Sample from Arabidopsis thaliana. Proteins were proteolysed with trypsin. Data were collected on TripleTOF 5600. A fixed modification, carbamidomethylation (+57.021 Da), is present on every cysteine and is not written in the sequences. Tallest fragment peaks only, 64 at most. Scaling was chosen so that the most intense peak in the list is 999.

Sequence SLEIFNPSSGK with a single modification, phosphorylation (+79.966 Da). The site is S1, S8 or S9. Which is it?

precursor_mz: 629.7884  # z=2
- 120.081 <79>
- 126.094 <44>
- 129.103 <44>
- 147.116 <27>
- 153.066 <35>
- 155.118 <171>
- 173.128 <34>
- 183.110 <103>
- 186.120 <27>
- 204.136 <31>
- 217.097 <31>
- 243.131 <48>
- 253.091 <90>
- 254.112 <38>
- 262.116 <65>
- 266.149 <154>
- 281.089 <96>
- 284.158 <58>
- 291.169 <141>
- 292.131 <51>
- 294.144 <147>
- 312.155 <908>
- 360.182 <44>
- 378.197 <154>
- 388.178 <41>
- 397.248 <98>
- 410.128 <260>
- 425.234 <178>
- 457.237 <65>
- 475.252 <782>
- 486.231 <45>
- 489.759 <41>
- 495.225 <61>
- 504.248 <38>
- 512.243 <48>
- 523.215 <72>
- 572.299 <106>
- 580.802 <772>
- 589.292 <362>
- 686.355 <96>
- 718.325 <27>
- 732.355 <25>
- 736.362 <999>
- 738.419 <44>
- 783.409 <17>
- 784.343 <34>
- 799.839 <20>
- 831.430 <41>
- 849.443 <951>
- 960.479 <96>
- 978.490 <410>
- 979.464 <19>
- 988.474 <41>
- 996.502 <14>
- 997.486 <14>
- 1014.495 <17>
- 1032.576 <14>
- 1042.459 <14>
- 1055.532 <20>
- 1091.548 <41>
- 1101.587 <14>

The site is S1, and the peptide is written S(ph)LEIFNPSSGK. Agreement with y5 at 475.252, y7 at 736.362 and y8 at 849.443 is found for S1 but not for S8. What is seen for y5 at 475.252, y7 at 736.362 and y8 at 849.443 fits S1 and does not fit S9.

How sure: 0.99
Explained peaks: 736.362 y7; 849.443 y8; 312.155 b3-H3PO4; 475.252 y5; 580.802 p-H3PO4 2+; 978.490 y9; 589.292 y6; 410.128 b3; 425.234 y8 2+; 378.197 y4; 291.169 y3; 572.299 b5-H3PO4; 183.110 b2-H3PO4; 686.355 b6-H3PO4; 281.089 b2; 960.479 y9-H2O; 253.091 a2; 120.081 immonium F; 523.215 b4; 262.116 FN internal; 457.237 y5-H2O; 495.225 a4; 129.103 y1-H2O; 360.182 y4-H2O; 831.430 y8-H2O; 504.248 EIFN internal; 784.343 b6; 204.136 y2; 783.409 b7-H3PO4; 1014.495 b10-H3PO4